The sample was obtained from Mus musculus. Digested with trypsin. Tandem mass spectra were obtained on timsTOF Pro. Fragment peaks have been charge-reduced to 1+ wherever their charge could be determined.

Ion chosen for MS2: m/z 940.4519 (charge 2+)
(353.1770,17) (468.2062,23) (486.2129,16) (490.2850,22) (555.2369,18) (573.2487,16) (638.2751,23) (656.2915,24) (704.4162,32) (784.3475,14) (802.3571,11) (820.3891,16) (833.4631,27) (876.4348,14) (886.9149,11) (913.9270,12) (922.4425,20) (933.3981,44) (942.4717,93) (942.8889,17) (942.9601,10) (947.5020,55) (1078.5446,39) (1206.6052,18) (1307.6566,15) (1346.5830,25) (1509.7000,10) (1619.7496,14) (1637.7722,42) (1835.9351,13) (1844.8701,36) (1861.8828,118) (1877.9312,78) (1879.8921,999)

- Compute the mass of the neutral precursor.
  1878.889 Da, which is the difference m/z − 1.00728 multiplied by 2.

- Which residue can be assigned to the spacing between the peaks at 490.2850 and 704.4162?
  The difference is 214.1312, which corresponds to lysine (K) with hydroxyisobutyrylation, residue mass 214.1317.

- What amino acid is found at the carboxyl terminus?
  Lysine, written K.

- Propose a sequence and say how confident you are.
  - ELQDSTQMNEK(+86.04)ELTK | good, 90%

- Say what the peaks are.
  b3-H2O 353.1770; b4-H2O 468.2062; b4 486.2129; y4 490.2850; b5-H2O 555.2369; b5 573.2487; b6-H2O 656.2915; y5 704.4162; b7-H2O 784.3475; b7 802.3571; y6 833.4631; b8 933.3981; y7 947.5020; y8 1078.5446; y9 1206.6052; y10 1307.6566; y12 1509.7000; y13-H2O 1619.7496; y13 1637.7722; precursor 1879.8921

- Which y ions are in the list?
  y4, y5, y6, y7, y8, y9, y10, y12 and y13.

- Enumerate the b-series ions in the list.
  b4, b5, b7 and b8.

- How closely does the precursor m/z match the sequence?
  The error is +0.6 ppm relative to the theoretical m/z of 940.4513.